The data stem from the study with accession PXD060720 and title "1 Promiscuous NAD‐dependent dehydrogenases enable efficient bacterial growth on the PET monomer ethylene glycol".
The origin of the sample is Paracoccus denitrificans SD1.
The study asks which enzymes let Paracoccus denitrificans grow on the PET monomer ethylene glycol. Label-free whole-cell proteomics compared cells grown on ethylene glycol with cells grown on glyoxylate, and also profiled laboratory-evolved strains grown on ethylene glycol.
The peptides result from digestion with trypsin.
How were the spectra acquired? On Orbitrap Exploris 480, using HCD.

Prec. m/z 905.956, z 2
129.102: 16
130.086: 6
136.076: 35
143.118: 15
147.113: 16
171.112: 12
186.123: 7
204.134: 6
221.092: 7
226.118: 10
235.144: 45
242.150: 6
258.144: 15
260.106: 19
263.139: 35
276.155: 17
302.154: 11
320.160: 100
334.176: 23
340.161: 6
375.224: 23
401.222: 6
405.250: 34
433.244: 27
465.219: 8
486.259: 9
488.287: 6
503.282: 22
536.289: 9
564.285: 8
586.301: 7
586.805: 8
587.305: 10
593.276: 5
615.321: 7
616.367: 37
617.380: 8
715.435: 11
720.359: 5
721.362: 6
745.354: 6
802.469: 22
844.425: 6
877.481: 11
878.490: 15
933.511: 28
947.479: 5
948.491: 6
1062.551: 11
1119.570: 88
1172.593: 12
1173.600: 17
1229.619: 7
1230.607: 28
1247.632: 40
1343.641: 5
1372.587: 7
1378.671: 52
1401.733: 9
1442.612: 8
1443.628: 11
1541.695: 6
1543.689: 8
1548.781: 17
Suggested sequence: VYGLMQGEMSVLQVEK
P(correct): 99%
Other contenders: none close
Calculated monoisotopic mass: 1809.9005 Da | Explained intensity: 79% | Bonds covered: 14 of 15 | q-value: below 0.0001 | Protein's organism: Paracoccus denitrificans | Observed mass: 1809.897 Da | Residues whose order the peaks leave open: V1-Y2
Annotated peaks: 129.102 = y1-H2O+, 130.086 = y1-NH3+, 136.076 = immonium Y, 143.118 = GL-CO internal, 147.113 = y1+, 171.112 = GL internal, 221.092 = YG internal, 235.144 = a2+, 242.150 = LQ internal, 258.144 = y2-H2O+, 260.106 = MQ internal, 263.139 = b2+, 276.155 = y2+, 302.154 = b3-H2O+, 320.160 = b3+, 334.176 = YGL internal, 375.224 = y3+, 405.250 = a4+, 433.244 = b4+, 465.219 = YGLM internal, 486.259 = y4-NH3+, 503.282 = y4+, 536.289 = a5+, 564.285 = b5+, 616.367 = y5+, 715.435 = y6+, 802.469 = y7+, 933.511 = y8+, 1062.551 = y9+, 1119.570 = y10+, 1229.619 = y11-H2O+, 1230.607 = y11-NH3+, 1247.632 = y11+, 1378.671 = y12+, 1548.781 = y14+